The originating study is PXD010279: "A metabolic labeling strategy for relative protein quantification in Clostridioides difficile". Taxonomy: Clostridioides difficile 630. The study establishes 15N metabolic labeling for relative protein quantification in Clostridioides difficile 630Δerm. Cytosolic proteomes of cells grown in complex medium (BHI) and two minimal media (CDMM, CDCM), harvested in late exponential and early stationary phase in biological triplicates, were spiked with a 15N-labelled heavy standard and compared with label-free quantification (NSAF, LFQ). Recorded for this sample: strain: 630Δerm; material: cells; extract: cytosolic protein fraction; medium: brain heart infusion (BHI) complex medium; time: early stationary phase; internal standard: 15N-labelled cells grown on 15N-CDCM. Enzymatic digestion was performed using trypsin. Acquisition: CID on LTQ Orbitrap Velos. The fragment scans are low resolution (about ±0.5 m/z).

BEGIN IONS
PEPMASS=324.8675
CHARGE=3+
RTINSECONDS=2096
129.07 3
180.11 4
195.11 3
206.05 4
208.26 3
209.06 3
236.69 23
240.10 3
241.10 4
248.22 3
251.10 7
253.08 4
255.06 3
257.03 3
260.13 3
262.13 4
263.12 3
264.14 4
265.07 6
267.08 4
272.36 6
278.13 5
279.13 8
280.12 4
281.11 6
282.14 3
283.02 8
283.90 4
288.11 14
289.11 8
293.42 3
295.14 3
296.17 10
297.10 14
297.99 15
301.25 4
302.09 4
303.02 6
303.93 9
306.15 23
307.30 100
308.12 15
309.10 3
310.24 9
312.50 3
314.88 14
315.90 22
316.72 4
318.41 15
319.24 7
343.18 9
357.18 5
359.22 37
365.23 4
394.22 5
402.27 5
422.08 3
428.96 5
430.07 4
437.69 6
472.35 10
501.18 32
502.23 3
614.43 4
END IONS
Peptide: KASDVLAIR, moderate, 75% or something unlisted, very weak, 25%
Measured neutral mass: 971.581 Da
Annotated peaks: y4^2 (236.69), y2 (288.11), b6^2 (307.30), b7^2 (343.18), y3 (359.22), b4 (402.27), y4 (472.35), b5 (501.18), b5+i (502.23), b6 (614.43)